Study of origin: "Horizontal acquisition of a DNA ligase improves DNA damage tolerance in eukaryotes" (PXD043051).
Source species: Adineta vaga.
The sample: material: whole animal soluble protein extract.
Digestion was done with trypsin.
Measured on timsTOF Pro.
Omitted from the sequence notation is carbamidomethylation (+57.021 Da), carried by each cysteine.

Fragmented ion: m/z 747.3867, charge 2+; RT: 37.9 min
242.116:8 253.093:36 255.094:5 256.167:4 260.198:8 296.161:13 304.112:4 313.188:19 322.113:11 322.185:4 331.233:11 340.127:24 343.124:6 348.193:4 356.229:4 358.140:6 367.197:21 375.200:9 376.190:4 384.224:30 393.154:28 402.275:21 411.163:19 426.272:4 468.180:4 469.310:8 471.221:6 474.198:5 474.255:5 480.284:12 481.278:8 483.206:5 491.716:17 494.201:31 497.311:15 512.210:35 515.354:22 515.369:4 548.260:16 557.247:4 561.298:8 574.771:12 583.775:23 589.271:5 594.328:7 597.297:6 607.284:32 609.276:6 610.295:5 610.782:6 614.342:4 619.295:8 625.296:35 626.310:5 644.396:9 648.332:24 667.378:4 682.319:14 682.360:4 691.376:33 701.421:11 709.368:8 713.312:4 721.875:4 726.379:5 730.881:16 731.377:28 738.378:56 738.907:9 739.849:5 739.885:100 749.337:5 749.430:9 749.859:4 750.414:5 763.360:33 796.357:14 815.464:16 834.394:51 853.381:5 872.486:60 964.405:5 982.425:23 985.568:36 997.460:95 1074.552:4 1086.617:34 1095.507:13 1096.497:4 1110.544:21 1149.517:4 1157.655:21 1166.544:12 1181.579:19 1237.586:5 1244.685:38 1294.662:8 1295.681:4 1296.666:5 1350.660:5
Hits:
  QALAIYADSSVNNK (confidence 99%)
Modifications: none; Elemental formula: C64H104N18O23; Calculated mass: 1492.7522 Da; Backbone bonds with an ion: 9 of 13; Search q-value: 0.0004
Annotated peaks:
mz,ion
256.167,internal-ALA
296.161,b3-17
313.188,b3
348.193,internal-AIY
356.229,a4
367.197,b4-17
375.200,y3
384.224,b4
480.284,b5-17
497.311,b5
561.298,y5
648.332,y6
738.378,prec-18^2
763.360,y7
834.394,y8
997.460,y9
1110.544,y10
1181.579,y11
1294.662,y12